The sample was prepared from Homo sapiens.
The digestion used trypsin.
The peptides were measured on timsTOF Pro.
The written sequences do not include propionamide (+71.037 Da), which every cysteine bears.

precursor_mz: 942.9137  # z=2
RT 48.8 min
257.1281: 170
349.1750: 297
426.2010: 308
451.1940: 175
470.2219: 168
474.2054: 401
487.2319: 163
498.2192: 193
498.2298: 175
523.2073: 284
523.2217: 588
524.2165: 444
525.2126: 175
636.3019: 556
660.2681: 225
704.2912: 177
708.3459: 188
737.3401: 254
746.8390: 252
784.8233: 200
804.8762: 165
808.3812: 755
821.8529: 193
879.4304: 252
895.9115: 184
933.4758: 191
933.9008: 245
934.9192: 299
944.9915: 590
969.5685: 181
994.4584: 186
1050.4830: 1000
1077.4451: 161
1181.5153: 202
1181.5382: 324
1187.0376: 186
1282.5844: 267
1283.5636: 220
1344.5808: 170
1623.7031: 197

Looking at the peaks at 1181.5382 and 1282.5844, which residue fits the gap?
A gap of 101.0462 fits threonine (T), residue mass 101.0477.

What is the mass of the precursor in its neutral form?
That works out to 1883.813 Da: (m/z − 1.00728) × 2.

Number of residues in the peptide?
Its length is 17 residues.

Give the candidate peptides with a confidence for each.
LDACETMGNATAICSDK [near certain]

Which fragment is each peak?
[(349.18, "y3"), (523.22, "y4"), (636.30, "y5"), (808.38, "y7"), (879.43, "y8"), (1050.48, "y10"), (1181.54, "y11"), (1282.58, "y12"), (474.21, "b4"), (704.29, "b6"), (1077.45, "b10"), (1623.70, "b15"), (784.82, "y14-NH3++"), (1344.58, "b13-H2O"), (933.90, "p-H2O++")]

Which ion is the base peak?
The ion y10 gives the peak at m/z 1050.4830; it corresponds to the last 10 residues (GNATAICSDK), charge 1+.

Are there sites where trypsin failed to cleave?
No site was missed.

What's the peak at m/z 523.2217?
m/z 523.2217, ion y4, the last 4 residues (CSDK), charge 1+.